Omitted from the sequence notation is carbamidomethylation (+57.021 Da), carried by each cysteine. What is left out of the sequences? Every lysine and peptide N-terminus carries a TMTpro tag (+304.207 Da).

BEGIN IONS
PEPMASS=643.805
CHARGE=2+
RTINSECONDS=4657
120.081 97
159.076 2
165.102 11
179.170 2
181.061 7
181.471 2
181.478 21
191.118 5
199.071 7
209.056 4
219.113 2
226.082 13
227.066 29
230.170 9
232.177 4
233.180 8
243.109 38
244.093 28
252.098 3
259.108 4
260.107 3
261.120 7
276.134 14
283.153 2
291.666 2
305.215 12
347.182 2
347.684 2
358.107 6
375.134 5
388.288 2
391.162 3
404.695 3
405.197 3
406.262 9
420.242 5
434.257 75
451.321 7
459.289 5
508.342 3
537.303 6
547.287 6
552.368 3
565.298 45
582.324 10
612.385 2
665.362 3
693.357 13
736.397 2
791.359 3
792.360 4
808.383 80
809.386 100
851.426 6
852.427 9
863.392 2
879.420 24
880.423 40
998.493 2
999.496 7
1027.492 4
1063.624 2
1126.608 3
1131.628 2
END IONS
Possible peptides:
  EMQDAFQN - 99%
Chemical formula: C48[13C]7H84N12[15N]2O19S | Cleavages seen: 6 of 7 | Observed mass: 1285.595 Da
Peak identities: 261.12: y2 +QN, 434.26: b1 +E, 565.30: b2 +M, 693.36: b3 +Q, 808.38: b4 +D, 879.42: b5 +A, 243.11: y2-H2O, 244.09: y2-NH3, 391.16: y3-NH3, 547.29: b2-H2O, 791.36: b4-NH3, 406.26: a1, 537.30: a2, 665.36: a3, 851.43: a5, 191.12: int. AF-CO, 219.11: int. AF, 260.11: int. MQ, 276.13: int. FQ, 375.13: int. MQD, 120.08: immonium F, 305.22: whole tag

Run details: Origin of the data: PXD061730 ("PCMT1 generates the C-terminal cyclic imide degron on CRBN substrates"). Species in the dataset: Homo sapiens and Mus musculus. The digestion used trypsin. Run on Orbitrap Eclipse, fragmented with HCD.